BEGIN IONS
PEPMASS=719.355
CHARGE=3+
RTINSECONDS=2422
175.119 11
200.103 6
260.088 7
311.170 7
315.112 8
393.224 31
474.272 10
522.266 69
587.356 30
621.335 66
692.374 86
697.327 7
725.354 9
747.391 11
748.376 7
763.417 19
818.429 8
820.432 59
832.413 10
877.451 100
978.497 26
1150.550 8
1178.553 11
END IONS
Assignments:
175.119 y1
200.103 GAA internal
260.088 SGD internal
311.170 y5^2
393.224 y3
474.272 b4
522.266 y4
587.356 b5
621.335 y5
692.374 y6
697.327 b14^2
747.391 b6
763.417 y7
818.429 b7
820.432 y8
877.451 y9
978.497 y10
1150.550 y12
1178.553 b11
Suggested sequence: KMTIIC[+57.0215]ATSGDTGGAAVEAFR
Chance of being right: 0.99
Elemental formula: C90H150N26O31S2 | Monoisotopic mass: 2155.0402 Da | Bond coverage: 14 of 20 | Protein: Threonine synthase (CCNA_03510, A0A0H3CCG0) | Position in protein: 133-153

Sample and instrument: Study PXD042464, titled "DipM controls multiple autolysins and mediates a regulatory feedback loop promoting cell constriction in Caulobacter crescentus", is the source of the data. The sample was taken from Caulobacter vibrioides. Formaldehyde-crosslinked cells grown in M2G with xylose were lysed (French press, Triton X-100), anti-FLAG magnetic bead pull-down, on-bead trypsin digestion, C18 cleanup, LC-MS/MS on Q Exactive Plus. Sample conditions: strain: NA1000 derivative; material: cells; extract: anti-FLAG co-immunoprecipitation after formaldehyde crosslinking. Digested with trypsin. Acquired on Q Exactive Plus with HCD.